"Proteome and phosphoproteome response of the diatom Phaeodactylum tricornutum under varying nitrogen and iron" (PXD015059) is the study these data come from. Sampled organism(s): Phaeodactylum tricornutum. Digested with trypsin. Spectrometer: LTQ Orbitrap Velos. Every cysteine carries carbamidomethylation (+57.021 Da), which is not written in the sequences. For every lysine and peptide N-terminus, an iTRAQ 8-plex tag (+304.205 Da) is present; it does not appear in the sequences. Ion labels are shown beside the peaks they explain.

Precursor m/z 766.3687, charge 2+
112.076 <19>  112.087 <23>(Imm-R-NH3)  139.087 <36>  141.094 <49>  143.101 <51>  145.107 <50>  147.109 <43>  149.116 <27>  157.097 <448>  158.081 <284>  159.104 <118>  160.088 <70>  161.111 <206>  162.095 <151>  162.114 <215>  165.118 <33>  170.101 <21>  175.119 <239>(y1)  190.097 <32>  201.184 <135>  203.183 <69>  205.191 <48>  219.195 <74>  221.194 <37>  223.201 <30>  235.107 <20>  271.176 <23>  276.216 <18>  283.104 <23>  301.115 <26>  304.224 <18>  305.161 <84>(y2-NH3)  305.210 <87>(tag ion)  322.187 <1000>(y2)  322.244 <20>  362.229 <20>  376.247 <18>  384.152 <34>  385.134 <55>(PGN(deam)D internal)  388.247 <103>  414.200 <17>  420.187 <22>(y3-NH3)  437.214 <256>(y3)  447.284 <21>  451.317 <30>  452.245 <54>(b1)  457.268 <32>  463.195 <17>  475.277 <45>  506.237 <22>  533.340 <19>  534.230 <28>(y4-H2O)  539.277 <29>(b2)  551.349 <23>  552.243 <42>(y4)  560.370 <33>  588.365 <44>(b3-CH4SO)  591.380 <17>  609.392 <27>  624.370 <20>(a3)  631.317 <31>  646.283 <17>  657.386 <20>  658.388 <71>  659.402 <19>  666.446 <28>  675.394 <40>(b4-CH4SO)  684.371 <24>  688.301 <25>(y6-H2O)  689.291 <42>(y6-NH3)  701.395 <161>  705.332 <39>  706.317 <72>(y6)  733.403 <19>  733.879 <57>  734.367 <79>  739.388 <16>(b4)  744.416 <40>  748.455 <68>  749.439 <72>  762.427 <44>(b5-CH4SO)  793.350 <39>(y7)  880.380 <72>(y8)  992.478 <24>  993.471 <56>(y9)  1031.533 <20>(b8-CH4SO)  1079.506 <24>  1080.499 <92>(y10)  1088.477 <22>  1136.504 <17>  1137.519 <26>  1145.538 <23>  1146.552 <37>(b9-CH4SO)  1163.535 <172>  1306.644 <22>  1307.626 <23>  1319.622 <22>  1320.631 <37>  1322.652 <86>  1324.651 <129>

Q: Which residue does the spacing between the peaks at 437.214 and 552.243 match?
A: The residue mass of asparagine (N) with deamidation is 115.027, which matches the gap of 115.029.

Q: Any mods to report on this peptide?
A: Yes, modified as follows: oxidation on M1 and deamidation on N8.

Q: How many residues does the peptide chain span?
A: Peptide length = 11 residues.

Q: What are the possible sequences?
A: M(ox)SISSPGN(deam)DFR
Conf.: confident, 99%